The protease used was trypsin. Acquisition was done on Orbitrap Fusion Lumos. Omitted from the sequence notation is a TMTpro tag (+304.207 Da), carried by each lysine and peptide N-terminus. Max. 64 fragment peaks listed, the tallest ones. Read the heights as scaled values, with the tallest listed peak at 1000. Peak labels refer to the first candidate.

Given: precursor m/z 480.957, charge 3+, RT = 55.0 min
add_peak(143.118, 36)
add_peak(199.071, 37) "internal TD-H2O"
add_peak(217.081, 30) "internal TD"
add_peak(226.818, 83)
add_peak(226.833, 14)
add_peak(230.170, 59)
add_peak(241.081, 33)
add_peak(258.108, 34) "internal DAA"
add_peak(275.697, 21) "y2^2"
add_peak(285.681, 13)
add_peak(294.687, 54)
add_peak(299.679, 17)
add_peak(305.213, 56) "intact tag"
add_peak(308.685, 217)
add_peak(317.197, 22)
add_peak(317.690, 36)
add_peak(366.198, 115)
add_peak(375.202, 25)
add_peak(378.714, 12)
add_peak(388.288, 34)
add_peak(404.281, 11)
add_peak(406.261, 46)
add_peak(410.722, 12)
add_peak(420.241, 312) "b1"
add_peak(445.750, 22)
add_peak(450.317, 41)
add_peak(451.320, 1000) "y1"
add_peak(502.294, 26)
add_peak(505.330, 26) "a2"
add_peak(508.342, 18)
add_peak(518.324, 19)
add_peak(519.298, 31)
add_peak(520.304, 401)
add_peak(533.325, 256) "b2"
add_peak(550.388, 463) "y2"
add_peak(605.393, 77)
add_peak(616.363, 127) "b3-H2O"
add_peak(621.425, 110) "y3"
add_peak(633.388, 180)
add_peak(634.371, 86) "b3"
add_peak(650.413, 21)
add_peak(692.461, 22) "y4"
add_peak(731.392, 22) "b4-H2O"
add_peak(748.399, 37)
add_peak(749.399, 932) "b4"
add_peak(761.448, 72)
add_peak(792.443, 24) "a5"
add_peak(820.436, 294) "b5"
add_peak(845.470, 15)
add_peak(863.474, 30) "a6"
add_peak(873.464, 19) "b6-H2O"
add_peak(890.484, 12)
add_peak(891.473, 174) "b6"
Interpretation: DLTDAAVK
Est. probability: 0.99
PTMs: only the fixed ones
Monoisotopic mass: 1439.8481 Da
Matched intensity: 69%
Precursor neutral mass: 1439.849 Da
Order taken from the database: none